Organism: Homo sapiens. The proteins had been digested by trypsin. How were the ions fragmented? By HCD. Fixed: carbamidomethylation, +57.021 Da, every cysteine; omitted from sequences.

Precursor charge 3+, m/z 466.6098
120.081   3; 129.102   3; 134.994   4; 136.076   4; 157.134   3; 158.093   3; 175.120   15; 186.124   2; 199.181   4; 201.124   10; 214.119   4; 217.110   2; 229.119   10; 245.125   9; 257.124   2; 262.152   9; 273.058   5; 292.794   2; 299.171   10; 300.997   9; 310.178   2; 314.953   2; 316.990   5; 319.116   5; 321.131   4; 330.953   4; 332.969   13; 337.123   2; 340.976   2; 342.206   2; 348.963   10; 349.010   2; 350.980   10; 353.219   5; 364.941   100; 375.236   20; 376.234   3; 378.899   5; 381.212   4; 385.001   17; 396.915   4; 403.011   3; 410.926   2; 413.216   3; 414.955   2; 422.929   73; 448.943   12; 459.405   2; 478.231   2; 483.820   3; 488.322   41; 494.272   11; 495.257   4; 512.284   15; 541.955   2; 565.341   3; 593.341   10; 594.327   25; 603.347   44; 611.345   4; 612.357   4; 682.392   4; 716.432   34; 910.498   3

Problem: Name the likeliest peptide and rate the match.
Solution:
1. QGLVNVALDILSR (prob. 99%)

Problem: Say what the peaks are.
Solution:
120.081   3 unknown; 129.102   3 unknown; 134.994   4 unknown; 136.076   4 unknown; 157.134   3 unknown; 158.093   3 a2; 175.120   15 y1; 186.124   2 int. VN-CO; 199.181   4 unknown; 201.124   10 int. LS; 214.119   4 int. VN; 217.110   2 unknown; 229.119   10 int. LD; 245.125   9 y2-NH3; 257.124   2 unknown; 262.152   9 y2; 273.058   5 unknown; 292.794   2 unknown; 299.171   10 b3; 300.997   9 unknown; 310.178   2 unknown; 314.953   2 unknown; 316.990   5 unknown; 319.116   5 unknown; 321.131   4 unknown; 330.953   4 unknown; 332.969   13 unknown; 337.123   2 unknown; 340.976   2 unknown; 342.206   2 int. LDI; 348.963   10 unknown; 349.010   2 unknown; 350.980   10 unknown; 353.219   5 unknown; 364.941   100 unknown; 375.236   20 y3; 376.234   3 unknown; 378.899   5 unknown; 381.212   4 b4-NH3; 385.001   17 unknown; 396.915   4 unknown; 403.011   3 unknown; 410.926   2 unknown; 413.216   3 unknown; 414.955   2 unknown; 422.929   73 unknown; 448.943   12 unknown; 459.405   2 unknown; 478.231   2 unknown; 483.820   3 unknown; 488.322   41 y4; 494.272   11 b5-H2O; 495.257   4 b5-NH3; 512.284   15 b5; 541.955   2 unknown; 565.341   3 unknown; 593.341   10 b6-H2O; 594.327   25 b6-NH3; 603.347   44 y5; 611.345   4 b6; 612.357   4 unknown; 682.392   4 b7; 716.432   34 y6; 910.498   3 b9

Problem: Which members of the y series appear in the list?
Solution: y1, y2, y3, y4, y5 and y6.

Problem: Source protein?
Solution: Transformation/transcription domain-associated protein (TRRAP, Q9Y4A5), residues 3051 to 3063.